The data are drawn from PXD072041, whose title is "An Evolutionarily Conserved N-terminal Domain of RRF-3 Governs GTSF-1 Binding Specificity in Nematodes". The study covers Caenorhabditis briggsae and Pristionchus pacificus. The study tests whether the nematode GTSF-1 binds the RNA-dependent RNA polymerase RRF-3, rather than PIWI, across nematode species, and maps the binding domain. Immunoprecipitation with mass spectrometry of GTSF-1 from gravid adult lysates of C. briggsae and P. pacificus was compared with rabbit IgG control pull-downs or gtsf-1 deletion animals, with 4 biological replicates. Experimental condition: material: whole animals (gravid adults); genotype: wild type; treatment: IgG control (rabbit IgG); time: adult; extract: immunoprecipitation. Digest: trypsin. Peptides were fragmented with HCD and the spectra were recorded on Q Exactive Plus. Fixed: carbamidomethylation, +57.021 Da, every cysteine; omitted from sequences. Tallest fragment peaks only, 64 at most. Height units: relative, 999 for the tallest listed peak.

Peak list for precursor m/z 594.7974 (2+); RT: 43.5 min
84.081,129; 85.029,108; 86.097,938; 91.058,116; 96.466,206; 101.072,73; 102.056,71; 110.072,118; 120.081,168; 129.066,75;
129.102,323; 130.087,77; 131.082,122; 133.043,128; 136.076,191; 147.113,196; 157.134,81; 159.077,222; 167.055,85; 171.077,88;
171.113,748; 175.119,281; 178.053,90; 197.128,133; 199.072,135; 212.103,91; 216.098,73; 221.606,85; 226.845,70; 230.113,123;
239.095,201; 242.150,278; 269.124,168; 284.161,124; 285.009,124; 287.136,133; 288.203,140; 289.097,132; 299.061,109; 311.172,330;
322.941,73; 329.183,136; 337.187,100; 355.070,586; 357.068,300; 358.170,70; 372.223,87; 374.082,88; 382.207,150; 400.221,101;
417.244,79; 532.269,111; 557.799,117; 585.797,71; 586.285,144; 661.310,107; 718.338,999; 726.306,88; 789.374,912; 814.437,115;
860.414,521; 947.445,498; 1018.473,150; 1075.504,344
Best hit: LGASAAGEDELR
Posterior probability: 99%
Modifications: none
Calculated mass: 1187.5782 Da
Precursor mass error: +1.7 ppm
Bonds covered: 11 of 11
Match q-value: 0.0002
Protein: Hipr-1 (WBGene00283695, A0A8R1V0H5)
Location: 484-495
Organism: Pristionchus pacificus
Fragment matches: 86.10 imm L/I | 101.07 int GA-CO | 102.06 imm E | 129.07 int GA | 131.08 int AS-CO | 159.08 int AS | 171.11 b2+ | 175.12 y1+ | 212.10 int ASA-H2O | 216.10 int GAS | 230.11 int ASA | 242.15 b3+ | 287.14 int GASA | 288.20 y2+ | 311.17 b4-H2O+ | 329.18 b4+ | 372.22 a5+ | 382.21 b5-H2O+ | 400.22 b5+ | 417.24 y3+ | 532.27 y4+ | 585.80 p-H2O++ | 586.29 p-NH3++ | 661.31 y5+ | 718.34 y6+ | 789.37 y7+ | 860.41 y8+ | 947.45 y9+ | 1018.47 y10+ | 1075.50 y11+